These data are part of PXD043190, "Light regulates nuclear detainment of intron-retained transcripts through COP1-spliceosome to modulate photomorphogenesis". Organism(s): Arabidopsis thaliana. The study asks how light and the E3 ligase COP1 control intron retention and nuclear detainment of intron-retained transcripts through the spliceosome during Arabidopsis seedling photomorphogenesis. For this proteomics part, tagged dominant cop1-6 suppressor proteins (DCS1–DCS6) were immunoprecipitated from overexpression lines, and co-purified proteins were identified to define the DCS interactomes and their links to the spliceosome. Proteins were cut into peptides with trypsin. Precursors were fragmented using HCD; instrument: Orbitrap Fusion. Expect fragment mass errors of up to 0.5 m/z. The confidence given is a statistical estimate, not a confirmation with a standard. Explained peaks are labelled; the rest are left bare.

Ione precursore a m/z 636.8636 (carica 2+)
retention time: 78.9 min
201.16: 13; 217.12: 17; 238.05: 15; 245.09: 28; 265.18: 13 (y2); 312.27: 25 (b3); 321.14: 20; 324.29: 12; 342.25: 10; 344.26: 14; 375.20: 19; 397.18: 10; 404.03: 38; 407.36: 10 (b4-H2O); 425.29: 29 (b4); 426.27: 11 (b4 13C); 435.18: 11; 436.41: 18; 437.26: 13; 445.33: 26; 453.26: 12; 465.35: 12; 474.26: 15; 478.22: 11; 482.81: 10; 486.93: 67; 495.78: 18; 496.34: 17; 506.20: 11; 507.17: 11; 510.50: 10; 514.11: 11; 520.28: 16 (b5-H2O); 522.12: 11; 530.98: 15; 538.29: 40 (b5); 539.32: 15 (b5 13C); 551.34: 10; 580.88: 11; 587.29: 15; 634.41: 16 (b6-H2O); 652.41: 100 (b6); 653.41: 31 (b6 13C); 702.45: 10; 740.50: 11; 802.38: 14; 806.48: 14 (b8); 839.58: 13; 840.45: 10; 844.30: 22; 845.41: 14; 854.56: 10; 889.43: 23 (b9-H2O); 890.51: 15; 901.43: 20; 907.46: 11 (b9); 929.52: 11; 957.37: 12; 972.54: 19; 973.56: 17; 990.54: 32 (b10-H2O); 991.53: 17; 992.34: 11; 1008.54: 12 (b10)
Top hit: TPLLINPGTTVF
ID confidence: very strong, 99%
Formula: C60H97N13O17
Matched intensity: 34%
Cleavages seen: 7 of 11
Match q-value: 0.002